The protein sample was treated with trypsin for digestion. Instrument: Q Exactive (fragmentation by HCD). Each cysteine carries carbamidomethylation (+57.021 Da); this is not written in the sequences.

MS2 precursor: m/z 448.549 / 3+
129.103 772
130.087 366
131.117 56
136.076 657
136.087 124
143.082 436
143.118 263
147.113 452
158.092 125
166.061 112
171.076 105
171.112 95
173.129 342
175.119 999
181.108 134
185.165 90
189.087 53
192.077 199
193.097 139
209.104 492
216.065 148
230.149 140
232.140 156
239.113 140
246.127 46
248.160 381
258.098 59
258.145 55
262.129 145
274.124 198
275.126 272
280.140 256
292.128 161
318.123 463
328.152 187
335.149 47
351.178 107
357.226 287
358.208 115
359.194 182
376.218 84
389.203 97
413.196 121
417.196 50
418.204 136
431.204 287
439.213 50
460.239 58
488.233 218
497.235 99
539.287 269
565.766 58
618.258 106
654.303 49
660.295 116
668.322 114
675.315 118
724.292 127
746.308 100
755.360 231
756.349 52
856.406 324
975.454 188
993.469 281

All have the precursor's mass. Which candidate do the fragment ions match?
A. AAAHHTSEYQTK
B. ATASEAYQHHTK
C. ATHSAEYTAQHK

The answer is A, AAAHHTSEYQTK. Tally of matched b and y ions: 13 for A, 2 for B and 1 for C.

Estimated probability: 0.99
Assigned peaks:
129.103 y1-H2O
136.076 imm. Y
147.113 y1
143.082 b2
248.160 y2
130.087 y1-NH3
856.406 y7
993.469 y8
539.287 y4
280.140 int(AAH)
755.360 y6
488.233 b5
975.454 y8-H2O
359.194 y3-NH3
230.149 y2-H2O
358.208 y3-H2O
668.322 y5
351.178 b4
497.235 y8(2+)
376.218 y3
565.766 y9(2+)
460.239 a5